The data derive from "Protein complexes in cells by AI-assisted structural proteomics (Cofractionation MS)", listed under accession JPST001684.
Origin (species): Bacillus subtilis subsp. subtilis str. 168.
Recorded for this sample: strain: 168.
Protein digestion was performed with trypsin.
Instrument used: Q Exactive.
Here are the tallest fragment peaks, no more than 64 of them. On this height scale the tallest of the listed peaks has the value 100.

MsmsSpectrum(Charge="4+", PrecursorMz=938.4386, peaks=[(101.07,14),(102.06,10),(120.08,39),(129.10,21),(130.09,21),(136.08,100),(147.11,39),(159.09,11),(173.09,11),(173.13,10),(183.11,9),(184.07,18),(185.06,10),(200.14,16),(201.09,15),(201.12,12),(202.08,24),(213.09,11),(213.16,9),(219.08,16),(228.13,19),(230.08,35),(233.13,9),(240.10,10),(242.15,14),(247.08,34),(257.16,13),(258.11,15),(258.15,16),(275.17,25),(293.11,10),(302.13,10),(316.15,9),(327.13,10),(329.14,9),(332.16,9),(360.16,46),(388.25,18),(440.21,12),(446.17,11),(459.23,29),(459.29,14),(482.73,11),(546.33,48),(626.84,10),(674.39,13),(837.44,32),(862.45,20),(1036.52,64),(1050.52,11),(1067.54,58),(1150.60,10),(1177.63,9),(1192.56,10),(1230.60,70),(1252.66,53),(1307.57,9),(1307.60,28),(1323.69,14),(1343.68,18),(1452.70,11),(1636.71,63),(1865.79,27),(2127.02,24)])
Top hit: NDPYALHVN(-17.03)GEIDDVDDITAEQLYETYQSAIQK - 0.25; alternatively anything else - 0.75
Observed mass: 3749.725 Da
Labelled peaks:
| m/z | ion |
|---|---|
| 136.08 | immonium Y |
| 1230.60 | y10 |
| 1067.54 | y9 |
| 546.33 | y5 |
| 147.11 | y1 |
| 230.08 | b2 |
| 837.44 | y7 |
| 1865.79 | b17 |
| 275.17 | y2 |
| 202.08 | a2 |
| 129.10 | y1-H2O |
| 130.09 | y1-NH3 |
| 1343.68 | y11 |
| 388.25 | y3 |
| 258.15 | y2-NH3 |
| 201.09 | AE internal |
| 258.11 | EQ internal |
| 242.15 | QL internal |
| 101.07 | immonium Q |
| 459.29 | y4 |
| 257.16 | y2-H2O |
| 674.39 | y6 |
| 173.09 | TA internal |
| 213.09 | DP internal |
| 1050.52 | y9-NH3 |
| 102.06 | immonium E |
| 302.13 | TAE internal |
| 240.10 | EQ-H2O internal |
| 327.13 | b3 |
| 293.11 | YE internal |
| 332.16 | PYA internal |
| 329.14 | AEQ internal |